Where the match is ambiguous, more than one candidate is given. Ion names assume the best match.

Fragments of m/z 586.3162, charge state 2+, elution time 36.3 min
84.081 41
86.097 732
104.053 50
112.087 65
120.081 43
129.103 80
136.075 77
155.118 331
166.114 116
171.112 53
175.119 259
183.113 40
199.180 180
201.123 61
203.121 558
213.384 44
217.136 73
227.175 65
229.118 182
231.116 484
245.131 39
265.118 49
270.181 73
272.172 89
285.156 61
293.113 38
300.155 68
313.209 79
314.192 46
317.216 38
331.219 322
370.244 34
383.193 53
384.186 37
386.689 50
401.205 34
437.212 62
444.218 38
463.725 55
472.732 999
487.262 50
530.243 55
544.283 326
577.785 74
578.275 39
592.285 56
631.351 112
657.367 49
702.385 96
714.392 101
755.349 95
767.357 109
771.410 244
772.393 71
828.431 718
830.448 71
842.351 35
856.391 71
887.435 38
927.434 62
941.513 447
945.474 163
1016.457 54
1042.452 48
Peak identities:
mz,ion
175.119,y1+ +R
272.172,y2+ +P
487.262,y4+ +SQ
544.283,y5+ +G
657.367,y6+ +L
714.392,y7+ +G
771.410,y8+ +G
828.431,y9+ +G
941.513,y10+ +L
231.116,b2+ +VM
203.121,a2+
171.112,internal LG
217.136,internal ML-CO
245.131,internal ML
285.156,internal LGGG
86.097,imm. L/I
104.053,imm. M
112.087,imm. R-NH3
Best candidate: VMLGGGLGSQPR
Certainty: 0.99
Alternatives: none in contention
Chemical formula: C49H86N16O15S
Monoisotopic mass: 1170.6179 Da
Mass error: -0.1 ppm
Share of listed intensity explained: 49%
Bonds covered: 9 of 11
Precursor neutral mass: 1170.618 Da

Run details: The biological material was derived from Maribacter sp. MAR_2009_72. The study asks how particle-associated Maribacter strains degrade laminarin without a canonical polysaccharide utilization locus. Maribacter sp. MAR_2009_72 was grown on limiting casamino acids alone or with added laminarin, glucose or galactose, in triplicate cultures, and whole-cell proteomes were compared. Sample conditions: strain: MAR_2009_72 (DSM 29384); material: cells; medium: HaHa_100V with 0.3 g/L casamino acids; treatment: galactose; dose: 2 g/L; time: harvest at OD600 0.25. Peptides were generated by digestion with trypsin. Acquisition: HCD on Q Exactive HF.